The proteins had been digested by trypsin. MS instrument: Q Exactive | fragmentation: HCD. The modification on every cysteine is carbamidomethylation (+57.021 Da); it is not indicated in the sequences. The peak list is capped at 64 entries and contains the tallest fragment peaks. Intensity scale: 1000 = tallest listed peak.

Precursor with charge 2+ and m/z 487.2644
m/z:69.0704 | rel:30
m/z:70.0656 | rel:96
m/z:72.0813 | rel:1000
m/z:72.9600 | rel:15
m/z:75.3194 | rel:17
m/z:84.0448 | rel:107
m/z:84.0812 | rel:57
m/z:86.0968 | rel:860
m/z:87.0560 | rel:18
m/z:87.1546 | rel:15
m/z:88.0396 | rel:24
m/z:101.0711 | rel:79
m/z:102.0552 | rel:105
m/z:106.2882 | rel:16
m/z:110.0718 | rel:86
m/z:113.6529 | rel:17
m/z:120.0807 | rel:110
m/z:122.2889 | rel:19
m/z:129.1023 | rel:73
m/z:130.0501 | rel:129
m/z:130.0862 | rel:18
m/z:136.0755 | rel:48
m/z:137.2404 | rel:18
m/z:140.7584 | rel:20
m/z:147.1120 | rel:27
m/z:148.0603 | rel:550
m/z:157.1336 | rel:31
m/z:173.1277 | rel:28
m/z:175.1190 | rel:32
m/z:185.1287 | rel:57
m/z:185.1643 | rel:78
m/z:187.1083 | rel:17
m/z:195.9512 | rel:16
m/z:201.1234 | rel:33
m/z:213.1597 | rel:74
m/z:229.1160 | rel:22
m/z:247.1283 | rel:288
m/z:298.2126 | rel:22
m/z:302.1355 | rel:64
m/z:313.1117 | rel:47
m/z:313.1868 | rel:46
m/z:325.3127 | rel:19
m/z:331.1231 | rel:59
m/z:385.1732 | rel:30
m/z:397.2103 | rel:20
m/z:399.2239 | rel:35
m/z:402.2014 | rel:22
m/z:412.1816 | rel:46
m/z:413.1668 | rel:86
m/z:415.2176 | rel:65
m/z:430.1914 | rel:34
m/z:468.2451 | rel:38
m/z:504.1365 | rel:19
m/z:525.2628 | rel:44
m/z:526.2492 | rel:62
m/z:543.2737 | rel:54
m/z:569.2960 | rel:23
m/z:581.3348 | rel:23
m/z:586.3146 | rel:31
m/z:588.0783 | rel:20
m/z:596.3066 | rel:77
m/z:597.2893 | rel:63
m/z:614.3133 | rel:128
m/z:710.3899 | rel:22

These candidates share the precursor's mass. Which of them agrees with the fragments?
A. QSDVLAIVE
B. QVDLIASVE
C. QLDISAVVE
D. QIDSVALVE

A. Matching the b and y ions to the spectrum gives 6 for A, 2 for B, 2 for C and 4 for D.

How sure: almost certain
What each peak is: 148.0603 y1, 247.1283 y2, 331.1231 b3, 430.1914 b4, 543.2737 b5, 614.3133 b6, 130.0501 y1-H2O, 229.1160 y2-H2O, 313.1117 b3-H2O, 412.1816 b4-H2O, 413.1668 b4-NH3, 525.2628 b5-H2O, 526.2492 b5-NH3, 596.3066 b6-H2O, 597.2893 b6-NH3, 101.0711 a1, 586.3146 a6, 157.1336 internal LA-CO, 185.1287 internal LA, 185.1643 internal VL-CO, 213.1597 internal VL, 298.2126 internal LAI, 302.1355 internal SDV, 399.2239 internal DVLA, 415.2176 internal SDVL, 72.0813 immonium V, 84.0448 immonium E-H2O, 86.0968 immonium L/I, 88.0396 immonium D, 102.0552 immonium E